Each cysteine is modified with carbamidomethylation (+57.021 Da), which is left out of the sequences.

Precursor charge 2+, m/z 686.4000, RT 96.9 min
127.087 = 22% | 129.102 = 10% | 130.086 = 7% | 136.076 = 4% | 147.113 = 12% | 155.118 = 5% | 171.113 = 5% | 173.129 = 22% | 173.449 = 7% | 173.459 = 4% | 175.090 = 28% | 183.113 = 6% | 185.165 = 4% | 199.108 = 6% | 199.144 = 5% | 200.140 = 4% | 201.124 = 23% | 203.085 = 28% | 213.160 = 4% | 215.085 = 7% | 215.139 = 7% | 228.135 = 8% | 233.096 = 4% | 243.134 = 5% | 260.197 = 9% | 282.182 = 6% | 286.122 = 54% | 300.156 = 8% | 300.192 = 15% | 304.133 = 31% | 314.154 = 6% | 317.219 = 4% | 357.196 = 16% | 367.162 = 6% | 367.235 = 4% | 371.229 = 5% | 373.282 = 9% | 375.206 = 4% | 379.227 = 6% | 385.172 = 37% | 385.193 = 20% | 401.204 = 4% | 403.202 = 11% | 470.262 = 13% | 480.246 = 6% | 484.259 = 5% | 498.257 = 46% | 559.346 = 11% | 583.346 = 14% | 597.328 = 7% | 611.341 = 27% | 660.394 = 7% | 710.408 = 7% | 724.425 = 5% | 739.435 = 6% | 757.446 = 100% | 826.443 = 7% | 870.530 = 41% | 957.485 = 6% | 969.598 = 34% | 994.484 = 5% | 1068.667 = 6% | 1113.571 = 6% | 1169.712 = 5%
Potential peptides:
1. AMTVVLPTGEIIK (0.99)
PTMs: none; Theoretical neutral mass: 1370.7843 Da; Precursor error: +0.8 ppm; Bonds covered: 10 of 12; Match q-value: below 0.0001; Source protein: Putative glycolate oxidase, subunit GlcD (glcD, D5REL4); Protein positions: 172-184; Organism: Fusobacterium nucleatum; Precursor neutral mass: 1370.785 Da
Interpreted peaks: 129.102 [y1-H2O] | 130.086 [y1-NH3] | 147.113 [y1] | 171.113 [internal PT-CO] | 173.129 [internal TV-CO] | 175.090 [a2] | 183.113 [internal TV-H2O] | 185.165 [internal VL-CO] | 199.108 [internal PT] | 199.144 [internal VV] | 201.124 [internal TV] | 203.085 [b2] | 213.160 [internal VL] | 215.085 [internal MT-H2O] | 215.139 [internal EI-CO] | 233.096 [internal MT] | 243.134 [internal EI] | 260.197 [y2] | 282.182 [internal TVV-H2O] | 286.122 [b3-H2O] | 300.156 [internal GEI] | 300.192 [internal TVV] | 304.133 [b3] | 373.282 [y3] | 375.206 [a4] | 379.227 [y7(2+)] | 385.172 [internal PTGE] | 385.193 [b4-H2O] | 401.204 [internal TGEI] | 403.202 [b4] | 484.259 [b5-H2O] | 498.257 [internal PTGEI] | 559.346 [y5] | 611.341 [internal PTGEII] | 660.394 [y6] | 739.435 [y7-H2O] | 757.446 [y7] | 870.530 [y8] | 969.598 [y9] | 1068.667 [y10] | 1169.712 [y11]

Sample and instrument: Sample source (organism): Fusobacterium nucleatum subsp. nucleatum ATCC 23726. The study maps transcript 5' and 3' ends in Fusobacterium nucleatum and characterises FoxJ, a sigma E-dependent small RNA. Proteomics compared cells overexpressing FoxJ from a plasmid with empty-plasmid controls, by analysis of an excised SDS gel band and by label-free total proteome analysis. Experimental condition: strain: ATCC 23726; material: cells; genome: NZ_CP028109.1. The peptides come from proteins digested with trypsin. Spectra from Orbitrap Fusion, fragmentation method HCD.